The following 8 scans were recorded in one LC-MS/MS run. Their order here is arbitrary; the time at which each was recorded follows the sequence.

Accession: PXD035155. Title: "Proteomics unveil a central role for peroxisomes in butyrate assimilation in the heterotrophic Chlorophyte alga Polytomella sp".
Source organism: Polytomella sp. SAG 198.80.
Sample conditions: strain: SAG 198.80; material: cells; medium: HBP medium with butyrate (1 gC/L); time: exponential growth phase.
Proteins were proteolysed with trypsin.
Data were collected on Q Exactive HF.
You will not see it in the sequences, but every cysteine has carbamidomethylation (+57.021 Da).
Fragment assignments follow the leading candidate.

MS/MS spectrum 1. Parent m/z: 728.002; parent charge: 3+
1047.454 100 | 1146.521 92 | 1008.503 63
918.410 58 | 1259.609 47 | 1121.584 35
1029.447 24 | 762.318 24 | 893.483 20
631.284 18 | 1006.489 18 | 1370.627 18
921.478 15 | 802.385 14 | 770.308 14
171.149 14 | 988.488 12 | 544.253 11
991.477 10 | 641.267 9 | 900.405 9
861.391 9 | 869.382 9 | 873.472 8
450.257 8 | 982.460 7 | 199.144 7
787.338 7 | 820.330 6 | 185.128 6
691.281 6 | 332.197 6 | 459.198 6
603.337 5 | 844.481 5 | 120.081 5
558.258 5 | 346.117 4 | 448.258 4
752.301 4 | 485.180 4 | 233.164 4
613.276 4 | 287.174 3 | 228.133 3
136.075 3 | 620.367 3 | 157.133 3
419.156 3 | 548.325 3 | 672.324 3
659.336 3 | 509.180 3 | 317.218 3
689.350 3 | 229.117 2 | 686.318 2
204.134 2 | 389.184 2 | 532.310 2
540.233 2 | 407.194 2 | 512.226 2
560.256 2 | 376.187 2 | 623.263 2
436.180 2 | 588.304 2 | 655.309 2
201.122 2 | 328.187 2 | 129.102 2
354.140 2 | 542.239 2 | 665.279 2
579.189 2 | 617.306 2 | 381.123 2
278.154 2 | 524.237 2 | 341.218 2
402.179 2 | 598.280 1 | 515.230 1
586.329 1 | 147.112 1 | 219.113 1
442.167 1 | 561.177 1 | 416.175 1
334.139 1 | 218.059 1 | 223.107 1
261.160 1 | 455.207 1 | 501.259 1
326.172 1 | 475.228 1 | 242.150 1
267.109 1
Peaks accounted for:
147.112	y1
278.154	y2
407.194	y3
544.253	y4
631.284	y5
762.318	y6
861.391	y7
918.410	y8
1047.454	y9
524.237	y9^2
1146.521	y10
1259.609	y11
199.144	b2
328.187	b3
129.102	y1-18
389.184	y3-18
613.276	y5-18
900.405	y8-18
1029.447	y9-18
515.230	y9-18^2
1370.627	y12-17
171.149	a2
201.122	int VE-28
218.059	int GC
229.117	int VE
242.150	int QL
267.109	int HE
341.218	int QLV
346.117	int GCQ
354.140	int SHE
381.123	int YGC
402.179	int CQL
455.207	int VMSH
459.198	int GCQL
485.180	int MSHE
509.180	int YGCQ
136.075	immonium Y
Best candidate: VVESYGCQLVEGVMSHEMK
Reliability: 0.99
Eluted at 43.4 min

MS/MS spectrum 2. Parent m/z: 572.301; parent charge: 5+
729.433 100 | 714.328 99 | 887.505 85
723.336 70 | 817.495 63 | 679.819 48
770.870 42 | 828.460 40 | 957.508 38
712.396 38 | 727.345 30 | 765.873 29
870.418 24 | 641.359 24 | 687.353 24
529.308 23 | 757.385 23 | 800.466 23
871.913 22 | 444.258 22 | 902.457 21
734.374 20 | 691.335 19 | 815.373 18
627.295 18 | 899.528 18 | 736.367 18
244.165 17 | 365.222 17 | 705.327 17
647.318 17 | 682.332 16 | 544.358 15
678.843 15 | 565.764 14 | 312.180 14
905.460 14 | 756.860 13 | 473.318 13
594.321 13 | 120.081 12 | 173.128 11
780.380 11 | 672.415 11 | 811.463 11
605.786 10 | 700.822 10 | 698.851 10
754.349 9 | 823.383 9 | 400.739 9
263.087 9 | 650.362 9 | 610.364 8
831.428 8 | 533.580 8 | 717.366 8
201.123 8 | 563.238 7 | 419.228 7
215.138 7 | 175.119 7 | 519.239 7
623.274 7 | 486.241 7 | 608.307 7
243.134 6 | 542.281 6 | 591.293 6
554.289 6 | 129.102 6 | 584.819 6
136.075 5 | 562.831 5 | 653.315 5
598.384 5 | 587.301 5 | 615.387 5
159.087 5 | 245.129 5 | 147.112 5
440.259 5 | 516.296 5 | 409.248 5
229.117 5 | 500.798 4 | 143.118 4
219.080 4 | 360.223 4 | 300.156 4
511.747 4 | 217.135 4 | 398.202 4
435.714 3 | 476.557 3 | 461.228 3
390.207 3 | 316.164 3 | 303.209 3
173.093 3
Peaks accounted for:
175.119	y1
303.209	y2
473.318	y4
544.358	y5
615.387	y6
672.415	y7
729.433	y8
365.222	y8^2
800.466	y9
400.739	y9^2
887.505	y10
444.258	y10^2
500.798	y11^2
529.308	y12^2
486.241	b5
565.764	b10^2
679.819	b12^2
723.336	b13^2
584.819	y13-18^2
641.359	y14-18^2
714.328	b13-18^2
770.870	b14-18^2
173.128	int SI-28
201.123	int SI
215.138	int LE-28
229.117	int LD
243.134	int LE
300.156	int LEG
Best candidate: M[+15.9949]PGLAHPHLCLDSILEGISAGGAAGLKR
Reliability: 0.98
Eluted at 46.0 min

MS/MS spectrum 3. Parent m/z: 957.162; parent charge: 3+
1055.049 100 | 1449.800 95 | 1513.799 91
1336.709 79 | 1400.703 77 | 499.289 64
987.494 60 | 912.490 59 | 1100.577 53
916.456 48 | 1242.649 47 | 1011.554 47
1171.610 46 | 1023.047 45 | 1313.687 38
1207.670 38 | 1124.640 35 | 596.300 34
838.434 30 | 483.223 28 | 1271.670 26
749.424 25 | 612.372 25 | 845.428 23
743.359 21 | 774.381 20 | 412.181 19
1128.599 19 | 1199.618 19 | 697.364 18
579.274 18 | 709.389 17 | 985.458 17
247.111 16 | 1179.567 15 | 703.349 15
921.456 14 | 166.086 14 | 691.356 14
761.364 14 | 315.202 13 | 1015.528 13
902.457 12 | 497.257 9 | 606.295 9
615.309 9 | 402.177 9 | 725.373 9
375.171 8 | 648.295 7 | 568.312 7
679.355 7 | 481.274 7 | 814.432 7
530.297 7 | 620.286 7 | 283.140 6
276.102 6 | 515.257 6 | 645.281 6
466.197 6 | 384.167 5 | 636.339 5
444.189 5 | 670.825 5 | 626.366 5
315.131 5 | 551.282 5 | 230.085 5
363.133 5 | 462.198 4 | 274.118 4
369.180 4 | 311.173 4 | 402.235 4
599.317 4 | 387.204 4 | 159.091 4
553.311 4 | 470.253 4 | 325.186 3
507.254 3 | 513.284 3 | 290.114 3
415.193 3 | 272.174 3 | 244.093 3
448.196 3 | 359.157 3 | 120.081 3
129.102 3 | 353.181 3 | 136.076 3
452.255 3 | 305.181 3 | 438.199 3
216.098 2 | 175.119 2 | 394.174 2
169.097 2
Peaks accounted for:
315.202	y3
402.235	y4
499.289	y5
612.372	y6
749.424	y7
912.490	y8
1011.554	y9
1124.640	y10
1271.670	y11
636.339	y11^2
1400.703	y12
1513.799	y13
1055.049	y19^2
247.111	b2
375.171	b3
462.198	b4
761.364	b6
129.102	y1-18
481.274	y5-18
1207.670	y11-64
1449.800	y13-64
1023.047	y19-64^2
444.189	b4-18
697.364	b6-64
743.359	b6-18
1179.567	b11-64
283.140	int PAN
315.131	int ANE
353.181	int PSPA
363.133	int M[+15.9949]QS
384.167	int QSW-18
402.177	int QSW
412.181	int PANE
515.257	int QSWL
596.300	int PANEAL
136.076	immonium Y
159.091	immonium W
Best candidate: VM[+15.9949]QSWLPANEALLEM[+15.9949]IVYHLPSPAK
Reliability: 0.99
Eluted at 62.6 min

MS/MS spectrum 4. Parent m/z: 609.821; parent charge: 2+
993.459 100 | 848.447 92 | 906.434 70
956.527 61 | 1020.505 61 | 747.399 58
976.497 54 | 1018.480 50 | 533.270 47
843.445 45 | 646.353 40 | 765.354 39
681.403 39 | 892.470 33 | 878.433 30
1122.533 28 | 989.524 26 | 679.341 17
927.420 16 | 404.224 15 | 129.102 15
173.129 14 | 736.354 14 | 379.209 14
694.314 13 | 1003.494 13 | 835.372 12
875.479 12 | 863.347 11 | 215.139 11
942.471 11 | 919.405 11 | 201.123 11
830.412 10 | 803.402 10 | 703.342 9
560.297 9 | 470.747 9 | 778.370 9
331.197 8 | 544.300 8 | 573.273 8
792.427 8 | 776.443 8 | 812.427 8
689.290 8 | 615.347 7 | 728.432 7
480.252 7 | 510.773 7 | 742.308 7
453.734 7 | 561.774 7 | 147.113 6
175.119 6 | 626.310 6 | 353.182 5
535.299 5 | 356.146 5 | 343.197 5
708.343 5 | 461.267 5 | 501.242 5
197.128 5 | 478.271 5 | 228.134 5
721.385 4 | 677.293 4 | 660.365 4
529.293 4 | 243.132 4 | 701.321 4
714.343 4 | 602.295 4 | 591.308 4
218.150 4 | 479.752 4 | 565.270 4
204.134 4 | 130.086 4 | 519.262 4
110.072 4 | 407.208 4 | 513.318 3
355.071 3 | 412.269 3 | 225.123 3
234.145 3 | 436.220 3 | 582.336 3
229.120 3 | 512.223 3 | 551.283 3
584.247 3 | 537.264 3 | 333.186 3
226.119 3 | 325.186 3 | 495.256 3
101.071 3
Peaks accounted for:
175.119	y1
333.186	y3
404.224	y4
533.270	y5
646.353	y6
747.399	y7
848.447	y8
976.497	y9
243.132	b2
479.752	y9-18^2
225.123	b2-18
353.182	b3-18
215.139	a2
343.197	a3
101.071	immonium Q
Best candidate: ELQTTIEASAR
Reliability: 0.99
Eluted at 14.5 min

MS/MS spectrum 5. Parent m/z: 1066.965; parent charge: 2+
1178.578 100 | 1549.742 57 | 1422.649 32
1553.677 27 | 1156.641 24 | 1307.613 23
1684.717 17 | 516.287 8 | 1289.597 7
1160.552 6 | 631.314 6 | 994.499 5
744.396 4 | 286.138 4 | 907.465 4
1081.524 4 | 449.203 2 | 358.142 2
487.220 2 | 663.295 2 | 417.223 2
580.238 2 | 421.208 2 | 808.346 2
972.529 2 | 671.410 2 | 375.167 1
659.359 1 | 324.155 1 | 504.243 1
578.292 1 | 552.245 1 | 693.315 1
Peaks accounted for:
417.223	y3
516.287	y4
631.314	y5
744.396	y6
907.465	y7
994.499	y8
1081.524	y9
1178.578	y10
1307.613	y11
1422.649	y12
1553.677	y13
1684.717	y14
286.138	b3
449.203	b4
580.238	b5
1160.552	y10-18
1289.597	y11-18
421.208	a4
552.245	a5
663.295	int PSSYLD
Best candidate: ADVYMMDEPSSYLDVNQR
Reliability: 0.99
Eluted at 38.3 min

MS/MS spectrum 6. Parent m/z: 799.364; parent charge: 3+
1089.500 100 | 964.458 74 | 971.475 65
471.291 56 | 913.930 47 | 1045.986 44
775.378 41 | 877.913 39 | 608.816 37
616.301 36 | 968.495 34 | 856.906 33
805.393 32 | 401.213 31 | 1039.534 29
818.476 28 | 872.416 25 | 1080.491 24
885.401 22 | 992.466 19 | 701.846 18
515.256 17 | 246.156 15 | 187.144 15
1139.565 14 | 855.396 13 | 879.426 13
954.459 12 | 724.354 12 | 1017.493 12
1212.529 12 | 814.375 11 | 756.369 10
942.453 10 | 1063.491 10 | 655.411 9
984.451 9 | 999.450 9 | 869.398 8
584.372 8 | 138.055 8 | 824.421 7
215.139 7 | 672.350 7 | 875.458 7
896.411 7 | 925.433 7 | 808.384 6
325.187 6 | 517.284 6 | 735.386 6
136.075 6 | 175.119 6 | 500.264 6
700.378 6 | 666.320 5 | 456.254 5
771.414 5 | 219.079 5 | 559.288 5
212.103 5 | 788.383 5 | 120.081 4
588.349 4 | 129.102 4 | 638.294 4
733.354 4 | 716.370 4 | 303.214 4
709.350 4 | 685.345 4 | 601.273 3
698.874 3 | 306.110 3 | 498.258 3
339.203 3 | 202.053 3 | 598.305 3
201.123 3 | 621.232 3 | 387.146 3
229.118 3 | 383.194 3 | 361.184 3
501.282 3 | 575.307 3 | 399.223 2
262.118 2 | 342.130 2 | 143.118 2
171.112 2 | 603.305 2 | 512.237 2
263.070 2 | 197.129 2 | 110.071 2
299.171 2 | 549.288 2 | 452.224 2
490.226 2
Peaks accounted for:
175.119	y1
246.156	y2
361.184	y3
517.284	y4
452.224	y8^2
608.816	y11^2
666.320	y12^2
701.846	y13^2
775.378	y14^2
856.906	y15^2
913.930	y16^2
964.458	y17^2
1045.986	y18^2
1089.500	y19^2
219.079	b2
306.110	b3
500.264	y4-17
685.345	y6-18
814.375	y7-18
885.401	y8-18
1080.491	y19-18^2
387.146	int AEAD
120.081	immonium F
136.075	immonium Y
Best candidate: AM[+15.9949]SYTNYFADSLIAEADRDAR
Reliability: 0.99
Eluted at 46.1 min

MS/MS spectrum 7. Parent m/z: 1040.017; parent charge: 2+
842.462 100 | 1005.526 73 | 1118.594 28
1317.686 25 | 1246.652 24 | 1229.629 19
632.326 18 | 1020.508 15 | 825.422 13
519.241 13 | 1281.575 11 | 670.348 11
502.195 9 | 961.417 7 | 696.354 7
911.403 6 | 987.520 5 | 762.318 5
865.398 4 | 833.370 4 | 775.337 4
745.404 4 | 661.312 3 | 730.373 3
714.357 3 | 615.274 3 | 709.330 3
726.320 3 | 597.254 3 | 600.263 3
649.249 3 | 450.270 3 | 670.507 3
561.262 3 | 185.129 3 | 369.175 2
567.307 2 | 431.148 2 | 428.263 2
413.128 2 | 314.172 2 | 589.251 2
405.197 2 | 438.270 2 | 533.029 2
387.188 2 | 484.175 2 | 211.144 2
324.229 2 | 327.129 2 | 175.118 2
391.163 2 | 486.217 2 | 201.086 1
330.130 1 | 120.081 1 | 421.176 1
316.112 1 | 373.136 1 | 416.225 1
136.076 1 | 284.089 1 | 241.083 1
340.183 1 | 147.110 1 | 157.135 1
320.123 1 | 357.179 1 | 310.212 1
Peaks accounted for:
147.110	y1
405.197	y3
519.241	y4
632.326	y5
745.404	y6
842.462	y7
1005.526	y8
1118.594	y9
1246.652	y10
1317.686	y11
185.129	b2
314.172	b3
615.274	b6
762.318	b7
833.370	b8
961.417	b9
387.188	y3-18
825.422	y7-17
987.520	y8-18
1229.629	y10-17
597.254	b6-18
157.135	a2
201.086	int AE
211.144	int PL
316.112	int EEG
320.123	int GDF
324.229	int PLL
330.130	int AEE
357.179	int LNE
373.136	int NEE
391.163	int GDFA
438.270	int PLLN
486.217	int LNEE
696.354	int PLLNEE
120.081	immonium F
136.076	immonium Y
Best candidate: IAEEGDFAQIYPLLNEEK
Reliability: 0.99
Eluted at 47.1 min

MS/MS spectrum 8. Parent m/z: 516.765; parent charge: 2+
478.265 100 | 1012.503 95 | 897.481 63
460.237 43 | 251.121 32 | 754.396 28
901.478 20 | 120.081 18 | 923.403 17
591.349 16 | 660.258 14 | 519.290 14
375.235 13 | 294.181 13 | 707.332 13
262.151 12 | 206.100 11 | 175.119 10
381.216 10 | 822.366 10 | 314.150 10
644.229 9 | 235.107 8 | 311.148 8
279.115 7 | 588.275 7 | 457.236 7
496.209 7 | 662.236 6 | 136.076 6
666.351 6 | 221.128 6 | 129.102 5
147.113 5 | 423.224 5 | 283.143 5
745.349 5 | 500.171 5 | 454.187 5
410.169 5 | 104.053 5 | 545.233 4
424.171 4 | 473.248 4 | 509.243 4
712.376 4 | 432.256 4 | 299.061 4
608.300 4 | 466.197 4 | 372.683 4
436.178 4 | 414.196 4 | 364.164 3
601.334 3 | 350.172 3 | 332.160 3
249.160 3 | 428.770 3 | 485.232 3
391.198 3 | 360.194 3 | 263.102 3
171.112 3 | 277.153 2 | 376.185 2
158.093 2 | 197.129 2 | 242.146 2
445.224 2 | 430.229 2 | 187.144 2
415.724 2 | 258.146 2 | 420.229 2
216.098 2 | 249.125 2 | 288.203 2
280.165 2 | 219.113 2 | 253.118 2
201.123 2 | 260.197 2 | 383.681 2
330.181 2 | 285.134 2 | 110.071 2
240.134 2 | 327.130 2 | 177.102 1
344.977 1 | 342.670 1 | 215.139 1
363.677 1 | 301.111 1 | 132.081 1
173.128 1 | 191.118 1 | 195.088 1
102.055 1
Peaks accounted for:
147.113	y1
294.181	y2
381.216	y3
478.265	y4
591.349	y5
901.478	y7
279.115	b2
129.102	y1-18
277.153	y2-17
424.171	b3-18
251.121	a2
314.150	int PSF-18
332.160	int PSF
104.053	immonium M
120.081	immonium F
136.076	immonium Y
Best candidate: MFYLPSFK
Reliability: 0.99
Eluted at 44.4 min